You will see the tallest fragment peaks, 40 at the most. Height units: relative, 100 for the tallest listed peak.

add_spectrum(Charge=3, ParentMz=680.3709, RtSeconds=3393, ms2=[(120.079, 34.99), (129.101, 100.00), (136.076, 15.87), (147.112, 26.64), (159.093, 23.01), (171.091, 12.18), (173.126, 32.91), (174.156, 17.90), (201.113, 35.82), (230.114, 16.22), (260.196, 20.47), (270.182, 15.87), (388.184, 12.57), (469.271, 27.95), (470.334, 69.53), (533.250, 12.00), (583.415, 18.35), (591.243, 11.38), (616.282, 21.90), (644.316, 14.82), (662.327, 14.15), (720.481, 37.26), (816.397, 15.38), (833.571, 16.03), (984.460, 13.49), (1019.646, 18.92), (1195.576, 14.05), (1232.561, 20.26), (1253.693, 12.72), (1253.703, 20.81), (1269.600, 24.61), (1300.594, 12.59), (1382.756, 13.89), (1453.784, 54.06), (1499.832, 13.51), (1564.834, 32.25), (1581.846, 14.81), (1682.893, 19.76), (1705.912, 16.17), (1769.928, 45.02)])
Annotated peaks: y1 +K = 147.112, y2 +I = 260.196, y4 +PI = 470.334, y5 +L = 583.415, y6 +H = 720.481, y7 +I = 833.571, y8 +W = 1019.646, y10 +SM[Oxidation] = 1253.703, y11 +E = 1382.756, y12 +A = 1453.784, y13 +Q = 1581.846, y14 +T = 1682.893, y15 +S = 1769.928, b3 +GVI = 270.182, y13-NH3 = 1564.834, a2 = 129.101, int TQ = 230.114, int STQA = 388.184, imm(W) = 159.093
Matches:
#1 GVISTQAESM[Oxidation]WIHLPIIK [0.99]
Modified residues: oxidation on M10; Error: -0.6 ppm; Matched intensity: 59%; Bonds covered: 13 of 17; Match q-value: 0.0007; Measured neutral mass: 2038.091 Da; Order not shown by the fragments: G1-I3, S9-M10, P15-I16

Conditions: Protein cleavage by trypsin.